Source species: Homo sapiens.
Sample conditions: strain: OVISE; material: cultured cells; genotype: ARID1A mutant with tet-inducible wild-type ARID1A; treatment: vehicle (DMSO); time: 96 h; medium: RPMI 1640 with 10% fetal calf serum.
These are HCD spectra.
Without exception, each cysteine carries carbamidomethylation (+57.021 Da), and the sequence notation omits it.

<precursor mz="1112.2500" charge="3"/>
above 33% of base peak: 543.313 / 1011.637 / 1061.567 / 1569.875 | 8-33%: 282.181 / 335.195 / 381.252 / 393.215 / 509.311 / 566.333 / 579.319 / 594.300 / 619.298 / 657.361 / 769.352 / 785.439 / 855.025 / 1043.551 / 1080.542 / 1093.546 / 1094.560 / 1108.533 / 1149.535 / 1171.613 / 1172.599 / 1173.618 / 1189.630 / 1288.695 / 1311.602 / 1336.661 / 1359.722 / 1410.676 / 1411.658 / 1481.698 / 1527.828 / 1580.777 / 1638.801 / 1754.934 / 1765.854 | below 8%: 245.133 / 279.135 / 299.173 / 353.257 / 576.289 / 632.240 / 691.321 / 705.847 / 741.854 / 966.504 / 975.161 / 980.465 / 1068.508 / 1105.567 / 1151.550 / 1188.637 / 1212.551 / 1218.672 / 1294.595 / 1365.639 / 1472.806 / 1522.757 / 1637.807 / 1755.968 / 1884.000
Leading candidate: MISPSSESHQQVVAVGQPLAVQPQGTVMLTSK
Certainty: 90%
Also possible: none in contention
Chemical formula: C143H240N40O47S2
Calculated mass: 3333.7061 Da
Error: +6.6 ppm
Protein match: Protein MON2 homolog (MON2, Q7Z3U7)
Measured neutral mass: 3333.728 Da
Residues the ladder does not order: M1-I2, S3-Q11, P23-V27, M28-L29, T30-K32
What each peak is: {"b(2)": 245.133, "int PLA": 282.181, "int AVQ": 299.173, "y(3)": 335.195, "int PLAV": 381.252, "int PLAVQ": 509.311, "y(5)": 579.319, "b(13)(2+)": 705.847, "y(15)(2+)": 785.439, "y(10)-18": 1043.551, "y(10)": 1061.567, "y(11)-18": 1171.613, "y(11)-17": 1172.599, "y(11)": 1189.630, "b(11)": 1212.551, "y(12)": 1288.695, "b(12)-17": 1294.595, "b(12)": 1311.602, "y(13)": 1359.722, "b(13)": 1410.676, "y(14)": 1472.806, "b(14)": 1481.698, "y(15)": 1569.875, "b(15)": 1580.777, "b(16)": 1637.807, "b(16)+i": 1638.801, "y(17)": 1754.934, "b(17)": 1765.854}